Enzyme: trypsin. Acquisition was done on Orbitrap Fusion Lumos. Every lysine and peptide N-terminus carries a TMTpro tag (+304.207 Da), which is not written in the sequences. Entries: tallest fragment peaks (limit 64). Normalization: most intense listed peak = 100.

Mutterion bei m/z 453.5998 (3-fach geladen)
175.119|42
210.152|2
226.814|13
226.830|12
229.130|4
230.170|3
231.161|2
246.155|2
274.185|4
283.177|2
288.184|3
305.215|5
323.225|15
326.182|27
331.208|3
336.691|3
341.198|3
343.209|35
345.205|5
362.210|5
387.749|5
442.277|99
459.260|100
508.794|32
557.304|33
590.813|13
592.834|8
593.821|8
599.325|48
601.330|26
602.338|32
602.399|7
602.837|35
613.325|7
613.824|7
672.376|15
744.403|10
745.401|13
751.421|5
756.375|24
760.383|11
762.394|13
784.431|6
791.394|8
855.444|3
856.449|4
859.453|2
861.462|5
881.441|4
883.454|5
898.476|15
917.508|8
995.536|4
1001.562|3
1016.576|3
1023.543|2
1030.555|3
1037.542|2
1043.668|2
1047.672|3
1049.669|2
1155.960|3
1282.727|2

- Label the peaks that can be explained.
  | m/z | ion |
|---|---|
| 175.119 | y1 |
| 246.155 | y2 |
| 343.209 | y3 |
| 442.277 | y4 |
| 557.304 | y5 |
| 784.431 | y7 |
| 898.476 | y8 |
| 231.161 | b1^2+ |
| 288.184 | b2^2+ |
| 345.205 | b3^2+ |
| 917.508 | b5 |
| 459.260 | b5^2+ |
| 1016.576 | b6 |
| 508.794 | b6^2+ |
| 592.834 | b8^2+ |
| 229.130 | y2-NH3 |
| 326.182 | y3-NH3 |
| 881.441 | y8-NH3 |
| 672.376 | b3-NH3 |
| 336.691 | b3-NH3^2+ |
| 305.215 | tag ion |

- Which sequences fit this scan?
  RNNIDVPAR
Reliability: 0.99

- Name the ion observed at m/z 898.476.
  The signal at m/z 898.476 corresponds to y8, namely the last 8 residues (NNIDVPAR), charge 1+.

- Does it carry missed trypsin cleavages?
  Count: 1. Location: after R1.